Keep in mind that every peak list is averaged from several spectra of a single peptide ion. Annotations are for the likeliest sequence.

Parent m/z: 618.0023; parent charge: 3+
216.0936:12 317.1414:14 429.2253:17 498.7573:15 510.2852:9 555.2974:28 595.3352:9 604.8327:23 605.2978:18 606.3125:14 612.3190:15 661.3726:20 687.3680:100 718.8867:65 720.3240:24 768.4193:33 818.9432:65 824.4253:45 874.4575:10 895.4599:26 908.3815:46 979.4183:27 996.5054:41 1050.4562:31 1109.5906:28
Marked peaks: 687.3680: y6 | 824.4253: y7 | 895.4599: y8 | 996.5054: y9 | 498.7573: y9 2+ | 1109.5906: y10 | 555.2974: y10 2+ | 604.8327: y11 2+ | 661.3726: y12 2+ | 718.8867: y13 2+ | 768.4193: y14 2+ | 818.9432: y15 2+ | 216.0936: b2 | 317.1414: b3 | 874.4575: y16-NH3 2+ | 612.3190: p-NH3 3+ | 429.2253: TVDL internal
Best hit: SQTVDLVLTAHPTQSVR [99%]
Modifications: none
Monoisotopic mass: 1850.9850 Da
Bonds covered: 10 of 16
Taxon: Zea mays
Residues the ladder does not order: S1-Q2, P12-R17

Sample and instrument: The sample was obtained from Zea mays. The method of fragmentation was CID.